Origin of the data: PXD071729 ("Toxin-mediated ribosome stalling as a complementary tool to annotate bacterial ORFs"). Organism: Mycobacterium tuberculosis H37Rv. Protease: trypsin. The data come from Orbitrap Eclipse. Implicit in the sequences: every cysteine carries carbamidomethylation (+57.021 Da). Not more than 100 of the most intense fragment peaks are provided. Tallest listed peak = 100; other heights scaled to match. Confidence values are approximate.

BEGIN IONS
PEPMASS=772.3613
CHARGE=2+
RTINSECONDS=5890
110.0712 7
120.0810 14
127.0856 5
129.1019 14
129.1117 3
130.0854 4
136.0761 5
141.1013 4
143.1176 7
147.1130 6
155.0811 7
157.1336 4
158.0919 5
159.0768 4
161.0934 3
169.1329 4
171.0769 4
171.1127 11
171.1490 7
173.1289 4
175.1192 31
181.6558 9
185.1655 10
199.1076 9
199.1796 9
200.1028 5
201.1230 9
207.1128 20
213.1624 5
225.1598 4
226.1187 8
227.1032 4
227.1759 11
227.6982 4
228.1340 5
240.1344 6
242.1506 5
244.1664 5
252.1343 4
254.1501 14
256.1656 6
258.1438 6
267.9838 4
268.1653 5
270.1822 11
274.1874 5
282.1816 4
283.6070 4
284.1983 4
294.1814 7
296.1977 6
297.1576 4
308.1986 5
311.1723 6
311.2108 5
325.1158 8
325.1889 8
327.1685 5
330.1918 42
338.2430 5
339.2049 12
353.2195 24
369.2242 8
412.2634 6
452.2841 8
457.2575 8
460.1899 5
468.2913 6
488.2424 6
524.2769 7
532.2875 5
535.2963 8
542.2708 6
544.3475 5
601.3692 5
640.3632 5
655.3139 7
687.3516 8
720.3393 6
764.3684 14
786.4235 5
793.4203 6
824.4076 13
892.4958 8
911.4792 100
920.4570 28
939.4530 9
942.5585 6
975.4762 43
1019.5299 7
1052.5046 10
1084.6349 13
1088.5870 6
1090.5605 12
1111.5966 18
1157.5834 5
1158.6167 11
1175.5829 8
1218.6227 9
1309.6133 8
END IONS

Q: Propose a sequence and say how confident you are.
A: SFAGELDHYVYSR
Chance of being right: 0.95

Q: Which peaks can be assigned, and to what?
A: y1 (175.1192) | a2 (207.1128) | imm F (120.0810) | y6 (824.4076) | y8 (1052.5046) | y5 (687.3516) | y11 (1309.6133) | y11^2 (655.3139) | y4 (524.2769) | imm H (110.0712) | y12-NH3^2 (720.3393) | y1-NH3 (158.0919) | imm Y (136.0761)

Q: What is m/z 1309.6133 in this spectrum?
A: m/z 1309.6133 is labelled y11, which refers to the last 11 residues (AGELDHYVYSR), charge 1+.

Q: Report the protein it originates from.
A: O-succinylhomoserine sulfhydrylase (metZ, P9WGB5), residues 57 to 69.

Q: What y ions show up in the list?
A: y1, y4, y5, y6, y8 and y11.